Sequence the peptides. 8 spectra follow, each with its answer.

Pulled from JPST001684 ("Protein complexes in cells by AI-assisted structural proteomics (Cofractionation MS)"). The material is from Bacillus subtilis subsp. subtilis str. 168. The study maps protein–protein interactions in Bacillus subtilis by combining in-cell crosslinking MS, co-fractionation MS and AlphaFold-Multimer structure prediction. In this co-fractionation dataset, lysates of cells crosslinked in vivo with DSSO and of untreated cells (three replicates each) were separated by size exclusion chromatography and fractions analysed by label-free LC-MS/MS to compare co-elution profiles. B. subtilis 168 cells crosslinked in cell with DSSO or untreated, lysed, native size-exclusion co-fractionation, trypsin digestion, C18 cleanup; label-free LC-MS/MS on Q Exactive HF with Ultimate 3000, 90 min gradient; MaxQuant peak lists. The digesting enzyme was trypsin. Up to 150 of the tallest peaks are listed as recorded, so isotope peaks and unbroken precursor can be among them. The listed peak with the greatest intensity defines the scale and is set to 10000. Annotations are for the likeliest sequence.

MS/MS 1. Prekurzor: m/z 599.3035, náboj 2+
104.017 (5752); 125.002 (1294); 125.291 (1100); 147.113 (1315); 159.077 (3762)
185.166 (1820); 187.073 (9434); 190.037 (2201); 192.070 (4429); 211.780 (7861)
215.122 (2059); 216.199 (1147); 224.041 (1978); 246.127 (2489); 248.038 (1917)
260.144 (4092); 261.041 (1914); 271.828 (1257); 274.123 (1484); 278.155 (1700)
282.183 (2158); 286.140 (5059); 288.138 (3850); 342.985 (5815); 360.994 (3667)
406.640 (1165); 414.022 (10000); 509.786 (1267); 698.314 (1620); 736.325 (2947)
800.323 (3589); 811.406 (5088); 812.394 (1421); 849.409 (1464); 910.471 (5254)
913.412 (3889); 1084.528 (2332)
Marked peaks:
- y1 +K, 147.11
- y2 +M, 278.16
- y5 +QYE, 698.31
- y6 +I, 811.41
- y7 +V, 910.47
- y8 +C[+71.0371], 1084.53
- b2 +IC[+71.0371], 288.14
- a2, 260.14
Suggested sequence: IC[+71.0371]VIQYEMK
Certainty: 0.90

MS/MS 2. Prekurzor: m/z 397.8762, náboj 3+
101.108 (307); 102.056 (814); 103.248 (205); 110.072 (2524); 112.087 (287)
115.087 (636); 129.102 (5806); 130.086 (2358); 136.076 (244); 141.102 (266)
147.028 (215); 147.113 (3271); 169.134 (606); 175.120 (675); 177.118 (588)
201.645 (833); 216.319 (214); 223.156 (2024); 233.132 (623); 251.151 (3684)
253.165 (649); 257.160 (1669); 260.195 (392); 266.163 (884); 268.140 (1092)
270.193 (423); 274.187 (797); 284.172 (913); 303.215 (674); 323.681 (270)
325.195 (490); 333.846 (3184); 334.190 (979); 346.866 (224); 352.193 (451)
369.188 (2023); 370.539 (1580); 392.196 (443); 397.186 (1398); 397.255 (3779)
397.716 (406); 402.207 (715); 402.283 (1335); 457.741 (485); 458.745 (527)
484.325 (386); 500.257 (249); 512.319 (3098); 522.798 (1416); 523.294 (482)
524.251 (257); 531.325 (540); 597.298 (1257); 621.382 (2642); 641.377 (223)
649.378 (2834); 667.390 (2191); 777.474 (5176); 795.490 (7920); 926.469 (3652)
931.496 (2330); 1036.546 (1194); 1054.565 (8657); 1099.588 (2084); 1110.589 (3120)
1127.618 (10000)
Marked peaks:
- y1 +K, 147.11
- y2 +R, 303.22
- y3 +V, 402.28
- y3++, 201.65
- y4 +E, 531.33
- y4++, 266.16
- y5++ +D, 323.68
- y7 +RE, 931.50
- y8++ +I, 522.80
- y1-H2O, 129.10
- y1-NH3, 130.09
- y4-H2O++, 257.16
- y7-NH3++, 457.74
- b5-CH4SO, 597.30
- a2, 233.13
- p-NH3+++, 392.20
- immonium K, 101.11
- immonium E, 102.06
- immonium R-NH3, 112.09
Suggested sequence: M(+15.99)IREDEVRK
Certainty: 0.99
Calculated monoisotopic mass: 1190.6078 Da
Share of listed intensity explained: 23%
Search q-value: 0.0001

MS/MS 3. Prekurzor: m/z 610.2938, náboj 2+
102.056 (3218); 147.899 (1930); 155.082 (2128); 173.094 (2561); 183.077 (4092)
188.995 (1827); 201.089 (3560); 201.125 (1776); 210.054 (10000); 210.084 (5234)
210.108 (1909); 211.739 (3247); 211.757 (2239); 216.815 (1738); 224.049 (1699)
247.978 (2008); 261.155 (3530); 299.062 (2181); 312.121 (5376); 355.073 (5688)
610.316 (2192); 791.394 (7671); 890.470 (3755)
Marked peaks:
- y2 +NK, 261.16
- y7, 791.39
- y8 +V, 890.47
- b2 +EA, 201.09
- b2-H2O, 183.08
- b3-H2O, 312.12
- a1, 102.06
- a2, 173.09
- int VT, 201.13
Suggested sequence: EAEVTTAQENK
Certainty: 0.90
Calculated monoisotopic mass: 1218.5728 Da
Share of listed intensity explained: 45%
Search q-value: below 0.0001

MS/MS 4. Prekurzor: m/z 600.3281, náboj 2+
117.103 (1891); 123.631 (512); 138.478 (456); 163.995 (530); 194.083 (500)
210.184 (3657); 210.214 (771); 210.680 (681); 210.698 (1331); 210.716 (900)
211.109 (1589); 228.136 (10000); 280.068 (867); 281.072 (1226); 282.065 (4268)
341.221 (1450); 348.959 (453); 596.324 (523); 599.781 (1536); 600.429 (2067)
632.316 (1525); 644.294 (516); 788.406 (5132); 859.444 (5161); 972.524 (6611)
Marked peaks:
- y5, 632.32
- y7 +GV, 788.41
- y8 +A, 859.44
- y9 +L, 972.52
- b2 +VQ, 228.14
- b3 +L, 341.22
- b2-NH3, 211.11
Suggested sequence: VQLAGVTNQNR
Certainty: 0.90
Calculated monoisotopic mass: 1198.6418 Da
Share of listed intensity explained: 58%
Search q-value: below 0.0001

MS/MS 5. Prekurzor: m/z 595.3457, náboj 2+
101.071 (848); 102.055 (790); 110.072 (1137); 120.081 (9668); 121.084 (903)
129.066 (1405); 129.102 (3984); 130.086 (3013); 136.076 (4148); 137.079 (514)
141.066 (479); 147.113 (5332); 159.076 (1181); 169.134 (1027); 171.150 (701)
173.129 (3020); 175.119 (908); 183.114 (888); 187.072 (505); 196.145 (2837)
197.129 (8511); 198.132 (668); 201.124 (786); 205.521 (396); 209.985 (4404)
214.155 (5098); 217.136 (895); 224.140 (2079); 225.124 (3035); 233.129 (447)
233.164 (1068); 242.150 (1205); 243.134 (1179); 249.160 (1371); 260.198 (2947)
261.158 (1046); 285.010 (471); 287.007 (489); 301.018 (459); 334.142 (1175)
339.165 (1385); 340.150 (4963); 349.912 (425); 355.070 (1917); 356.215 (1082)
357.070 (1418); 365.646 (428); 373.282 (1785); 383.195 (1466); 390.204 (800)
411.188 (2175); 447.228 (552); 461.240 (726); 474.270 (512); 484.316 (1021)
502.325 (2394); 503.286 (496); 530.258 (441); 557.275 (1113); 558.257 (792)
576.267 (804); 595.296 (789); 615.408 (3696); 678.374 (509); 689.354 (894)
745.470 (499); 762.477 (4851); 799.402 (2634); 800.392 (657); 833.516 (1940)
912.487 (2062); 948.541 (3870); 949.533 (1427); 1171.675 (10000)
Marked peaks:
- y1 +K, 147.11
- y2 +L, 260.20
- y3 +L, 373.28
- y4 +E, 502.33
- y5 +I, 615.41
- y6 +F, 762.48
- y7 +A, 833.52
- y8 +D, 948.54
- b2 +QL, 242.15
- y1-H2O, 129.10
- y1-NH3, 130.09
- y4-H2O, 484.32
- b2-H2O, 224.14
- b2-NH3, 225.12
- b3-H2O, 339.17
- b3-NH3, 340.15
- b4-NH3, 411.19
- b5-H2O, 557.28
- b5-NH3, 558.26
- b7-H2O, 799.40
- b7-NH3, 800.39
- b8-H2O, 912.49
- a1, 101.07
- a2, 214.16
- int DA-CO, 159.08
- int DA, 187.07
- int FI-CO, 233.16
- int IE, 243.13
- int FI, 261.16
- int DAF, 334.14
- int FIE, 390.20
- int AFIE, 461.24
- int FIEL, 503.29
- immonium E, 102.06
- immonium F, 120.08
- immonium F 13C, 121.08
Suggested sequence: QLDAFIELLK
Certainty: 0.99
Calculated monoisotopic mass: 1188.6754 Da
Share of listed intensity explained: 58%
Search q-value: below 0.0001

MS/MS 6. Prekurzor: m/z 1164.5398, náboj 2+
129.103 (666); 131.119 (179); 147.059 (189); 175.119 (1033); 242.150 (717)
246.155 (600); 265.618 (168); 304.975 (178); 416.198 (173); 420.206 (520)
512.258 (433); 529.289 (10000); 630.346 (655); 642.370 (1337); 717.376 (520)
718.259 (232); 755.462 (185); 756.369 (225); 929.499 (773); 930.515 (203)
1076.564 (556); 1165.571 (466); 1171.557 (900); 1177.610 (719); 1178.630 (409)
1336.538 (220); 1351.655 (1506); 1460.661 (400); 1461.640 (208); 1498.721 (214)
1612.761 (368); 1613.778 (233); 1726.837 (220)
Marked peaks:
- y1 +R, 175.12
- y2 +A, 246.16
- y4 +PW, 529.29
- y5 +I, 642.37
- y6 +I, 755.46
- y7 +C[+71.0371], 929.50
- y8 +F, 1076.56
- y9 +T, 1177.61
- y10 +C[+71.0371], 1351.66
- y11 +F, 1498.72
- y12 +N, 1612.76
- y13 +N, 1726.84
- b2 +IQ, 242.15
- y4-NH3, 512.26
- y12 13C, 1613.78
Suggested sequence: IQEGC[+71.0371]NNFC[+71.0371]TFC[+71.0371]IIPWAR
Certainty: 0.90

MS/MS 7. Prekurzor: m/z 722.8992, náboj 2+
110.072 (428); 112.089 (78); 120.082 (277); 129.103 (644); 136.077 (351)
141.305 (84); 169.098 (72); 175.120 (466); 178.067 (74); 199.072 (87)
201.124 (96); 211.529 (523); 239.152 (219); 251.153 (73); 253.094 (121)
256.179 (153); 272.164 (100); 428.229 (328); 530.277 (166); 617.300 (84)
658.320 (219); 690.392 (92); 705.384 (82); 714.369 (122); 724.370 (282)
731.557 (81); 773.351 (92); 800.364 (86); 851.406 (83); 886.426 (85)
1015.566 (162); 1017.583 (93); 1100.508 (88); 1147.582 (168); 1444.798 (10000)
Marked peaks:
- y1 +R, 175.12
- y6, 690.39
- y9 +VVE, 1017.58
- b2 +VR, 256.18
- b4 +GD, 428.23
- b9, 1015.57
- b2-NH3, 239.15
- p, 1444.80
- immonium R-NH3, 112.09
- immonium F, 120.08
Suggested sequence: VRGDVVEIFPASR
Certainty: 0.90
Calculated monoisotopic mass: 1443.7834 Da
Share of listed intensity explained: 73%
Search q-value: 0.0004

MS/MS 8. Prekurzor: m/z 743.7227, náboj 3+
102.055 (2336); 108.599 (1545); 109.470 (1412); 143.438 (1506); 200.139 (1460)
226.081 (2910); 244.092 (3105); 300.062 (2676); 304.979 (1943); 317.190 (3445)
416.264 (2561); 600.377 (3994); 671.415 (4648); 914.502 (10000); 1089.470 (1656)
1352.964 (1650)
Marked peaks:
- y3 +AAR, 317.19
- y4 +V, 416.26
- y6 +AL, 600.38
- y7 +A, 671.42
- y9 +NE, 914.50
- b11, 1089.47
- int EN-H2O, 226.08
- int EN, 244.09
- immonium E, 102.06
Suggested sequence: TPGFSGADLENLLNEAALVAAR
Certainty: 0.90
Calculated monoisotopic mass: 2228.1437 Da
Share of listed intensity explained: 74%
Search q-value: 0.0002